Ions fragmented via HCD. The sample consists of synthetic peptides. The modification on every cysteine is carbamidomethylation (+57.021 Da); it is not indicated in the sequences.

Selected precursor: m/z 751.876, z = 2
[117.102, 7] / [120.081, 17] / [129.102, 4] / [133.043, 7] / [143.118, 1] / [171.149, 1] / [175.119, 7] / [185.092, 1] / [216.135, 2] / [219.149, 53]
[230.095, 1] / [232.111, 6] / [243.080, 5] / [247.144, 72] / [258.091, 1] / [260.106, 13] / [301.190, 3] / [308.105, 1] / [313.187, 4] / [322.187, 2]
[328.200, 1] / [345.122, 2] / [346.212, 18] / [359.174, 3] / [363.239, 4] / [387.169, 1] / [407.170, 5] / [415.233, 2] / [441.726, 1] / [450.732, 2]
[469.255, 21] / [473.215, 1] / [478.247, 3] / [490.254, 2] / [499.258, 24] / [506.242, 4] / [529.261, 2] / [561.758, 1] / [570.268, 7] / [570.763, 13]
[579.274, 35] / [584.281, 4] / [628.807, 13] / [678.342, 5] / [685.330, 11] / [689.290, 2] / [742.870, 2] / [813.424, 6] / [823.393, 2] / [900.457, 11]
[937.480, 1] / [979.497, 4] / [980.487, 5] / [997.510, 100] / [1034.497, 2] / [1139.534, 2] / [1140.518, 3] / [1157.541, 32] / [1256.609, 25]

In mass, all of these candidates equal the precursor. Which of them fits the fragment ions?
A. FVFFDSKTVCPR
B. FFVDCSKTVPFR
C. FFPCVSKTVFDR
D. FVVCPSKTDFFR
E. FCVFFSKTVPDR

Result: D, FVVCPSKTDFFR. Matching the b and y ions to the spectrum gives 5 for A, 3 for B, 2 for C, 19 for D and 4 for E.

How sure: secure
Annotated peaks: 120.081 (imm. F); 133.043 (imm. C(cam)); 175.119 (y1); 185.092 (internal PS); 216.135 (internal SK); 219.149 (a2); 230.095 (internal CP-CO); 232.111 (internal VC-CO); 247.144 (b2); 258.091 (internal CP); 260.106 (internal VC); 313.187 (internal PSK); 322.187 (y2); 328.200 (b3-H2O); 345.122 (internal CPS); 346.212 (b3); 359.174 (internal VVC); 441.726 (y7-H2O++); 450.732 (y7++); 469.255 (y3); 473.215 (internal CPSK); 478.247 (a4); 490.254 (y8-H2O++); 499.258 (y8++); 506.242 (b4); 529.261 (internal PSKTD); 570.268 (y9-H2O++); 570.763 (y9-NH3++); 579.274 (y9++); 584.281 (y4); 628.807 (y10++); 678.342 (y11++); 685.330 (y5); 742.870 (prec-H2O++); 813.424 (y6); 900.457 (y7); 979.497 (y8-H2O); 980.487 (y8-NH3); 997.510 (y8); 1034.497 (b9); 1139.534 (y9-H2O); 1140.518 (y9-NH3); 1157.541 (y9); 1256.609 (y10)